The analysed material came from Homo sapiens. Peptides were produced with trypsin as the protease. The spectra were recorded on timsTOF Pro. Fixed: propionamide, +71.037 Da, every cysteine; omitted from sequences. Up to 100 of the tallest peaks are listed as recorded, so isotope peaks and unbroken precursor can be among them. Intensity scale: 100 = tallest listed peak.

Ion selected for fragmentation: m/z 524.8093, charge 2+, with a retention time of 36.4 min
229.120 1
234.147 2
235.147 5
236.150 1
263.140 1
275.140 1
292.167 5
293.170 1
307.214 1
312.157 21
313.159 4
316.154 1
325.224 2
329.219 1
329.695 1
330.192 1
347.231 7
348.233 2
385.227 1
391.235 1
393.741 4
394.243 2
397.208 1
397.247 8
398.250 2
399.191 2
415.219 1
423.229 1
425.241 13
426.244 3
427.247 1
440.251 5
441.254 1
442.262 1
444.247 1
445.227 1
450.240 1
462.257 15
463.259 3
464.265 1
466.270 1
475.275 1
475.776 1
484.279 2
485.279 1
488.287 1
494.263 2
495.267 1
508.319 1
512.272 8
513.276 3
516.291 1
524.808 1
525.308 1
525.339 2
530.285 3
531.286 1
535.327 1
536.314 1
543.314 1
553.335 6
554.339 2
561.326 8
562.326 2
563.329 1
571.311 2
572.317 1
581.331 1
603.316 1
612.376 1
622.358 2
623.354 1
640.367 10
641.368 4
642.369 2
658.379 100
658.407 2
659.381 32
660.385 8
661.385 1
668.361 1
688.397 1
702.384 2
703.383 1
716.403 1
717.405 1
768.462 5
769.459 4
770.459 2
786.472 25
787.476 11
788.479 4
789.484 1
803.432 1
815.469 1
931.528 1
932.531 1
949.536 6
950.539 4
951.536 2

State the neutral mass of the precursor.
(m/z − 1.00728) × 2 = 1047.604 Da.

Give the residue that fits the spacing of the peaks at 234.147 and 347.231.
The two peaks differ by 113.084; this matches leucine or isoleucine (L/I), residue mass 113.084.

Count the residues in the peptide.
9 residues long.

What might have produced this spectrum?
VYKPVDLSK
Match confidence: 0.99

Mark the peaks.
int DL: 229.120
y2+: 234.147
a2+: 235.147
a2+ isotope: 236.150
b2+: 263.140
int YK: 292.167
int YK isotope: 293.170
int PVD: 312.157
int PVD isotope: 313.159
int KPV: 325.224
y3-H2O+: 329.219
y6++: 329.695
y3+: 347.231
y3+ isotope: 348.233
y7-NH3++: 385.227
b3+: 391.235
y7++: 393.741
y7++ isotope: 394.243
int VDLS: 415.219
int PVDL: 425.241
int PVDL isotope: 426.244
int PVDL 2nd isotope: 427.247
int KPVD: 440.251
int KPVD isotope: 441.254
y4-H2O+: 444.247
y4-NH3+: 445.227
y4+: 462.257
y4+ isotope: 463.259
y4+ 2nd isotope: 464.265
y8-H2O++: 466.270
y8++: 475.275
b4+: 488.287
int PVDLS: 512.272
int PVDLS isotope: 513.276
prec-NH3++: 516.291
prec++: 524.808
prec++ isotope: 525.308
y5-H2O+: 543.314
y5+: 561.326
y5+ isotope: 562.326
y5+ 2nd isotope: 563.329
y6-H2O+: 640.367
y6-H2O+ isotope: 641.368
y6-H2O+ 2nd isotope: 642.369
y6+: 658.379
y6+ isotope: 659.381
y6+ 2nd isotope: 660.385
y6+ 3rd isotope: 661.385
b6+: 702.384
b6+ isotope: 703.383
y7-H2O+: 768.462
y7-H2O+ isotope: 769.459
y7-H2O+ 2nd isotope: 770.459
y7+: 786.472
a7+: 787.476
a7+ isotope: 788.479
a7+ 2nd isotope: 789.484
b7+: 815.469
y8-H2O+: 931.528
y8+: 949.536
y8+ isotope: 950.539
y8+ 2nd isotope: 951.536

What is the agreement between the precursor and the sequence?
theoretical_mz=524.8055; error=+7.2 ppm.

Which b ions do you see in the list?
b2, b3, b4, b6 and b7.

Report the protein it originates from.
Microtubule-associated protein tau (MAPT, P10636), residues 626 to 634.